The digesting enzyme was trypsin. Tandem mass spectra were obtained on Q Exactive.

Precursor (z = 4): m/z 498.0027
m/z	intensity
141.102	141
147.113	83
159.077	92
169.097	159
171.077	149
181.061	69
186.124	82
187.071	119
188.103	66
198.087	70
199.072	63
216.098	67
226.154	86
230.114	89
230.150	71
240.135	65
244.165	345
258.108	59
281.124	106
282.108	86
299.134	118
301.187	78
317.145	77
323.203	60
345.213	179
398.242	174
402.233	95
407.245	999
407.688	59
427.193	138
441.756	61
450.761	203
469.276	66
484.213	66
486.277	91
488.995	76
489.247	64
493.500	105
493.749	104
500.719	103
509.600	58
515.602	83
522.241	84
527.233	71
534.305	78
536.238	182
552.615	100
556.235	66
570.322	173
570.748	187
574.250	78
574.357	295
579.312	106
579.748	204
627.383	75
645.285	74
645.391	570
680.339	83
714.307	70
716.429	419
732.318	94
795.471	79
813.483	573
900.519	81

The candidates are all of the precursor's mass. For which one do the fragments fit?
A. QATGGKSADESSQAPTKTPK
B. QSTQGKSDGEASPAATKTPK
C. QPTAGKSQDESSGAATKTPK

Option: B; peptide: QSTQGKSDGEASPAATKTPK.

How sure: 0.99
Assigned peaks: y_1 147.113, y_2 244.165, y_3 345.213, y_5 574.357, y_6 645.391, y_6++ 323.203, y_7 716.429, y_8 813.483, y_8++ 407.245, y_9 900.519, y_9++ 450.761, y_10++ 486.277, y_12++ 579.312, y_14++ 680.339, y_16+++ 515.602, b_2 216.098, b_3 317.145, y_2-H2O 226.154, y_6-H2O 627.383, y_8-H2O 795.471, y_8-H2O++ 398.242, y_9-H2O++ 441.756, b_2-H2O 198.087, b_2-NH3 199.072, b_3-H2O 299.134, b_4-H2O 427.193, b_5-H2O 484.213, b_8-H2O++ 407.688, b_10-H2O++ 500.719, b_11-H2O++ 536.238, a_2 188.103, parent-H2O++++ 493.500, parent-NH3++++ 493.749, int PA-CO 141.102, int AS 159.077, int PA 169.097, int GK 186.124, int GE 187.071, int TQ 230.114, int TK 230.150, int PAA 240.135, int GEA 258.108, int ATK 301.187, int ATKT 402.233, int PAATK 469.276, int PAATKT 570.322